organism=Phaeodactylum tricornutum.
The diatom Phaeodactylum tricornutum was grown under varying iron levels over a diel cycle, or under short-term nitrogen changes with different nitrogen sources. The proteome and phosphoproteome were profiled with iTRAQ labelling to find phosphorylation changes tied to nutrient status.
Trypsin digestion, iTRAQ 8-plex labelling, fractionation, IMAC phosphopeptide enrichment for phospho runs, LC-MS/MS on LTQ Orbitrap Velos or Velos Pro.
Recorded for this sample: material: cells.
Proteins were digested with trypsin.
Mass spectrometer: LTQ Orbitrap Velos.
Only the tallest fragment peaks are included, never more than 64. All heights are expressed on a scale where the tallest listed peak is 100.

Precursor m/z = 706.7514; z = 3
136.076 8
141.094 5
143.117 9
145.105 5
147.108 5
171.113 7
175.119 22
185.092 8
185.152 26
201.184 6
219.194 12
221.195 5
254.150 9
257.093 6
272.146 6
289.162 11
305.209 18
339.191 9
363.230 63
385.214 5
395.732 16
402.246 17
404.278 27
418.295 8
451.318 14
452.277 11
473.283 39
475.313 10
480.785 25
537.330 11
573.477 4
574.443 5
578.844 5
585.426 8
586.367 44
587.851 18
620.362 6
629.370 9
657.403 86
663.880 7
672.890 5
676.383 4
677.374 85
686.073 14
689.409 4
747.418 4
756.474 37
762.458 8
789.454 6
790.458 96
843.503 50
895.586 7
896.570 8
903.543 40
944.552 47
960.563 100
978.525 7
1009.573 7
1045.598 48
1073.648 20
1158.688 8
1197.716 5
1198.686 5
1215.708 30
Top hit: (itraq8)-VASDLIGLTTSVAIALNR
Estimated probability: 0.99
Modified residues: an iTRAQ 8-plex tag on the N-terminus; Theoretical neutral mass: 2117.2363 Da; Bonds covered: 16 of 17; Protein match: ENTH domain-containing protein (PTTT1_LOCUS24079, A0A8J9S9L4); Species: Phaeodactylum tricornutum; Order not fixed by the main ion series: S3-D4
Matched peaks: 960.563: b7; 790.458: b5; 657.403: y6; 677.374: b4; 843.503: y8; 1045.598: y10; 944.552: y9; 586.367: y5; 903.543: b6; 473.283: y4; 756.474: y7; 1215.708: y12; 404.278: b1; 175.119: y1; 1073.648: b8; 402.246: y3; 289.162: y2; 475.313: b2; 143.117: int IG-28; 1158.688: y11; 171.113: int IG; 1198.686: y12-17; 385.214: y3-17